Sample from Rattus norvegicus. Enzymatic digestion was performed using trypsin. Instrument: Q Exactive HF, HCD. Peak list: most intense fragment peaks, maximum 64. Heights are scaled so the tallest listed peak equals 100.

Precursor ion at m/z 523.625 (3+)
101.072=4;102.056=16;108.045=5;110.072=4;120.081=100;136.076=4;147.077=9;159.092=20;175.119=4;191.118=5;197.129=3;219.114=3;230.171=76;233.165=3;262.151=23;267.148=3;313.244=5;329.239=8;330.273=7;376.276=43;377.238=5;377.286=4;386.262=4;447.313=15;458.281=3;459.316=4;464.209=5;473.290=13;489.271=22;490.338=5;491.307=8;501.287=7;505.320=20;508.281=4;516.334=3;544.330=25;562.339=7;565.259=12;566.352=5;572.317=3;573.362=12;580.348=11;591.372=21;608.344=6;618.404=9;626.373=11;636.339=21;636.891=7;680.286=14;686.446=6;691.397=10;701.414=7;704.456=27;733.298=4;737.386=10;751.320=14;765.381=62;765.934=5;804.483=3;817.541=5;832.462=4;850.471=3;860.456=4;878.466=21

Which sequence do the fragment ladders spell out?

The neutral mass is 1567.853 Da for the 3+ precursor at m/z 523.625.

y ladder from the C-terminus, baseline water + proton = 19.018:
y1 376.276: +357.258 = K(+229.16)
y2 505.320: +129.044 = E
y3 618.404: +113.084 = L/I
y4 804.483: +186.079 = W
Delta (MH+ - last y): 764.38 = a gap, not read here

Start at 1.007 (a proton) and follow the b series from the N-terminus:
b1 377.238: +376.231 = F with the terminal +229.16
b2 508.281: +131.043 = M
b3 636.339: +128.058 = Q
b4 765.381: +129.042 = E

The matched sequence, (tmt)-FMQEWLEK(tmt), has a theoretical mass of 1567.847 Da. Telling L from I takes more than these masses.

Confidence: 0.98
Ions assigned:
y_1+	376.28
y_2+	505.32
y_3+	618.40
y_4+	804.48
b_1+	377.24
b_2+	508.28
b_3+	636.34
b_4+	765.38
a_3+	608.34
a_4+	737.39
imm(Q)	101.07
imm(E)	102.06
imm(F)	120.08
imm(W)	159.09
intact tag	230.17